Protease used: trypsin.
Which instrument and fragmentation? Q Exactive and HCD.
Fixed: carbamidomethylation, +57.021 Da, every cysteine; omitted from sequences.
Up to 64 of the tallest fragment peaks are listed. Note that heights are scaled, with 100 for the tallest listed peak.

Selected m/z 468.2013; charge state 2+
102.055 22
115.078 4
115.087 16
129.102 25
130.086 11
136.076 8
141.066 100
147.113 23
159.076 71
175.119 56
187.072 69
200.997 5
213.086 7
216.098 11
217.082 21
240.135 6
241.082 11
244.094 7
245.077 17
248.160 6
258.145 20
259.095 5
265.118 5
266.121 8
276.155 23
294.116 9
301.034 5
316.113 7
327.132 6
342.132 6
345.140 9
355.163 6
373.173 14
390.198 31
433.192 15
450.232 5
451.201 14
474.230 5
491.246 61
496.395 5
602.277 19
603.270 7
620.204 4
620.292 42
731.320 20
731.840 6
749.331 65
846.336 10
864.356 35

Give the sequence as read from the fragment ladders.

From precursor m/z 468.2013 and charge 2+, the neutral mass comes to 934.388 Da.

y ladder as read from the C-terminus, with water plus a proton (19.018) as the base:
y1 147.113: +128.095 = K
y2 276.155: +129.042 = E
y3 390.198: +114.043 = N
y4 491.246: +101.048 = T
y5 620.292: +129.046 = E
y6 749.331: +129.039 = E
y7 864.356: +115.025 = D
The gap from the last y ion to the whole peptide (MH+) is 71.04, which corresponds to A

From a start of one proton (1.007), the b ions read from the N-terminal end:
b ion 187.072: +186.065 = a gap, perhaps W, or A + D, or E + G
b ion 316.113: +129.041 = E

With a calculated mass of 934.388 Da, ADEETNEK is the matched peptide.

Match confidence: confident, 99%
Marked peaks: 159.08 a(2); 187.07 b(2); 749.33 y(6); 491.25 y(4); 620.29 y(5); 864.36 y(7); 390.20 y(3); 129.10 y(1)-18; 276.16 y(2); 147.11 y(1); 102.06 E immonium; 217.08 DE-28 internal; 258.15 y(2)-18; 731.32 y(6)-18; 602.28 y(5)-18; 245.08 DE internal; 373.17 y(3)-17; 216.10 TN internal; 130.09 y(1)-17; 345.14 ETN internal; 316.11 b(3); 244.09 NE internal; 327.13 ETN-18 internal